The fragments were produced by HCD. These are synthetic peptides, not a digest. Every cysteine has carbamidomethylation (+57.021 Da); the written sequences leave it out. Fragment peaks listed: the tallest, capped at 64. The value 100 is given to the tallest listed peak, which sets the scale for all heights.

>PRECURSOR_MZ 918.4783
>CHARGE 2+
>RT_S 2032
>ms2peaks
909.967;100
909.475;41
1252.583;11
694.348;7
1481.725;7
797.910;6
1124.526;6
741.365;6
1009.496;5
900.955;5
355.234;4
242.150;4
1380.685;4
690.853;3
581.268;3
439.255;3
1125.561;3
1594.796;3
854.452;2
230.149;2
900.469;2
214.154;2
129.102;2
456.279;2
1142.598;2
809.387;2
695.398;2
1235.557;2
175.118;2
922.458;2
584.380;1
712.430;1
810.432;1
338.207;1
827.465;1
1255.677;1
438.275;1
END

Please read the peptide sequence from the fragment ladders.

The precursor sits at m/z 918.4783 with charge 2+, so the neutral mass is 1834.942 Da.

For the y series, read from the C-terminus and start from water plus a proton (19.018):
y1 175.118: +156.100 = R
y ion 581.268: +406.150 = an unresolved gap
y ion 694.348: +113.080 = L/I
y ion 809.387: +115.039 = D
y ion 922.458: +113.071 = L/I
y ion 1009.496: +87.038 = S
y ion 1124.526: +115.030 = D
y ion 1252.583: +128.057 = Q
y ion 1380.685: +128.102 = K
y ion 1481.725: +101.040 = T
y ion 1594.796: +113.071 = L/I
Remaining mass between the last y ion and MH+: 241.15 = a gap that could be L/I + Q

b ions in order from the N-terminus, measured from a proton (1.007):
b2 242.150: +241.143 = a gap that could be L/I + Q
b3 355.234: +113.084 = L/I
b4 456.279: +101.045 = T
b5 584.380: +128.101 = K
b6 712.430: +128.050 = Q
b7 827.465: +115.035 = D
b ion 1142.598: +315.133 = a gap that could be E + W
b ion 1255.677: +113.079 = L/I

Combined: {241.143}LTKQDSLDL{406.150}R. These steps give only the mass of each gap. L = Leu or Ile.

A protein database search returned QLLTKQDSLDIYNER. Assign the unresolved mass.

241.143 = QL (calculated 241.143)
406.150 = YNE (calculated 406.149)
Total: 1834.942 Da calculated, 1834.942 Da from the precursor.

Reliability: 99%
Fragment matches: precursor-NH3 2+ at 909.967 | precursor-H2O 2+ at 909.475 | y10 at 1252.583 | y5 at 694.348 | y12 at 1481.725 | y13 2+ at 797.910 | y9 at 1124.526 | y12 2+ at 741.365 | y8 at 1009.496 | b3 at 355.234 | b2 at 242.150 | y11 at 1380.685 | y11 2+ at 690.853 | y4 at 581.268 | b4-NH3 at 439.255 | b10-NH3 at 1125.561 | y13 at 1594.796 | y14 2+ at 854.452 | internal-TK at 230.149 | a2 at 214.154 | b4 at 456.279 | b10 at 1142.598 | y6 at 809.387 | b6-NH3 at 695.398 | y10-NH3 at 1235.557 | y1 at 175.118 | y7 at 922.458 | b5 at 584.380 | b6 at 712.430 | b7-NH3 at 810.432 | b3-NH3 at 338.207 | b7 at 827.465 | b11 at 1255.677 | b4-H2O at 438.275